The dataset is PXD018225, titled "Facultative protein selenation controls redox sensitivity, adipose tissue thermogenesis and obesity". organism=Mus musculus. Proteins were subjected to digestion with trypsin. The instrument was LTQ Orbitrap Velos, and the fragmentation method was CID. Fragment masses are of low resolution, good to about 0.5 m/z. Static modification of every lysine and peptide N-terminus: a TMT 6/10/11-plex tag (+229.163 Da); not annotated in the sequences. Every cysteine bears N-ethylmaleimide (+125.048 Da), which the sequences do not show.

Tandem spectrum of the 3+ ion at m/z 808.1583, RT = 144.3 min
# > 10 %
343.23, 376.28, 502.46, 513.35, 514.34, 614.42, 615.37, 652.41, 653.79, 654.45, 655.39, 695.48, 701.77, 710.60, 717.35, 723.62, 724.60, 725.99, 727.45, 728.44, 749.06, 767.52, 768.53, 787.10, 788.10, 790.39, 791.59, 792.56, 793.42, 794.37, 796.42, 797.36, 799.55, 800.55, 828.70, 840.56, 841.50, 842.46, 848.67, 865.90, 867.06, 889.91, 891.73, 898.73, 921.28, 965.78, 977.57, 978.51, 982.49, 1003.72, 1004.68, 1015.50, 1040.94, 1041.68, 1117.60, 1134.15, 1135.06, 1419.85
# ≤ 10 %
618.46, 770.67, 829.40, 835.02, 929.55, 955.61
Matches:
1. LPVIDPISGNALYILTHK [very high]
Modified residues: only the fixed ones
Calculated monoisotopic mass: 2421.4401 Da
Precursor error: +5.3 ppm
Species: Mus musculus
Precursor neutral mass: 2421.453 Da
Order not shown by the fragments: P2-I4, P6-I7, S8-N10
Ion assignments:
653.79,b11++
1040.94,y17++
828.70,y13++
767.52,b5
727.45,y4
614.42,y3
376.28,y1
768.53,b5 isotope
1003.72,y6
513.35,y2
840.56,y5
977.57,b7
710.60,b12++
343.23,b1
841.50,y5 isotope
728.44,y4 isotope
615.37,y3 isotope
978.51,b7 isotope
723.62,y11++
652.41,b4
514.34,y2 isotope
1004.68,y6 isotope
848.67,b14++
1419.85,b12
502.46,y6++
618.46,b10++
955.61,b16++